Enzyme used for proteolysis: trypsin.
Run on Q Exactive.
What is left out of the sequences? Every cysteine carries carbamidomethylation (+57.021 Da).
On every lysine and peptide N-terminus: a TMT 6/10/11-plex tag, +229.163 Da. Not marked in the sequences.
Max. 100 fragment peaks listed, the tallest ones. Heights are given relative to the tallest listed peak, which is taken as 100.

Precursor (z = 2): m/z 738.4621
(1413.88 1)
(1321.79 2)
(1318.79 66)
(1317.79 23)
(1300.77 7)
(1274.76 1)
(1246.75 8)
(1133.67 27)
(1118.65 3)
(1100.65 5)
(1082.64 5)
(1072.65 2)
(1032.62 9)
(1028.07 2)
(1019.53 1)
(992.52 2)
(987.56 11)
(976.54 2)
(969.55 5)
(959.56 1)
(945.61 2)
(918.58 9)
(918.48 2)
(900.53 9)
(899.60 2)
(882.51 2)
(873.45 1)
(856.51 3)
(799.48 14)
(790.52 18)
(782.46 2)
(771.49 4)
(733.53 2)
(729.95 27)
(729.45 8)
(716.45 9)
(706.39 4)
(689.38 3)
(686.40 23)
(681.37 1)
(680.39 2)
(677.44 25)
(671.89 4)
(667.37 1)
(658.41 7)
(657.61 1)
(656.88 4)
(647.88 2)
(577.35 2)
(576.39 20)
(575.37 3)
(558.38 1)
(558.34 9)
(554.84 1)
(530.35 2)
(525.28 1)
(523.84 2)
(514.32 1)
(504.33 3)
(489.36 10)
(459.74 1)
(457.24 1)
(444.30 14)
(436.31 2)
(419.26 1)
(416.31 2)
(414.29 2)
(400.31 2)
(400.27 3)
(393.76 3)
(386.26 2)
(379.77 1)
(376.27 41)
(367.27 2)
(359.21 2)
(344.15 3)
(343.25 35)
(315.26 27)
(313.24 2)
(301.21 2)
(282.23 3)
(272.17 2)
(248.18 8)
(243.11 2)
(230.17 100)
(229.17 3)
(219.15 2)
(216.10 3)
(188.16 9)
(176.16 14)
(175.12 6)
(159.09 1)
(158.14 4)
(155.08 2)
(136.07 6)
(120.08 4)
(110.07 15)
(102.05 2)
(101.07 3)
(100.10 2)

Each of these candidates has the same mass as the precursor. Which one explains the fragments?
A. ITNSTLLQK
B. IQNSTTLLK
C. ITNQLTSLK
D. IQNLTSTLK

Select C (ITNQLTSLK). Tally of matched b and y ions: 9 for A, 6 for B, 16 for C and 8 for D.

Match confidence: confident
Peak identities:
whole tag	230.17
y1	376.27
b1	343.25
a1	315.26
prec-NH3++	729.95
y8	1133.67
y4	677.44
b4	686.40
y3	576.39
y5	790.52
b5	799.48
b2	444.30
b7	987.56
y2	489.36
b6	900.53
y7	1032.62
b3	558.34
y6	918.58
prec-H2O++	729.45
a4	658.41
b8	1100.65
b7-H2O	969.55
b8-H2O	1082.64
a5	771.49
immonium Q	101.07
internal-TN	216.10
internal-TNQ	344.15
internal-NQ	243.11
a8	1072.65
a3	530.35
b5-NH3	782.46
a2	416.31
b6-H2O	882.51
internal-TNQL	457.24
y3-H2O	558.38
a7	959.56